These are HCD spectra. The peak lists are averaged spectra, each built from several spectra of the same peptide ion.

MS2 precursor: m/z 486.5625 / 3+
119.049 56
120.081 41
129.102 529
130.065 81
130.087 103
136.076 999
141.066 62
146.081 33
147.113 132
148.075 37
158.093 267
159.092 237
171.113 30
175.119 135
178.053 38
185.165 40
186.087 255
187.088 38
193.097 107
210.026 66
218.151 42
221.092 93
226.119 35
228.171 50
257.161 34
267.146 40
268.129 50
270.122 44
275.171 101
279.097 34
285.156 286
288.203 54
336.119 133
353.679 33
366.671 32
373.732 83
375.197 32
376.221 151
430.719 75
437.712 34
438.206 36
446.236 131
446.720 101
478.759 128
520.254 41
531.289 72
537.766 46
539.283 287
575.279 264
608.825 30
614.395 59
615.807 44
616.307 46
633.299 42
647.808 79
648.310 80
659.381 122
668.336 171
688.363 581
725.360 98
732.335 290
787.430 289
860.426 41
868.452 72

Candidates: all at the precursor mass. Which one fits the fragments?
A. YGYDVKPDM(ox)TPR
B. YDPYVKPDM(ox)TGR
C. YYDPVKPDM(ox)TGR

A, peptide YGYDVKPDM(ox)TPR. The counts of b and y ions that match are 9 for A, 3 for B and 2 for C.

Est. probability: 99%
Fragment ions: 136.076 -> imm(Y); 158.093 -> y1-17; 175.119 -> y1; 193.097 -> a2; 221.092 -> b2; 336.119 -> internal-GYD; 366.671 -> y6^2; 430.719 -> y7^2; 520.254 -> y4; 537.766 -> y9^2; 615.807 -> y11-64^2; 616.307 -> y11-64^2 isotope; 647.808 -> y11^2; 648.310 -> y11^2 isotope; 668.336 -> y6-64; 732.335 -> y6; 860.426 -> y7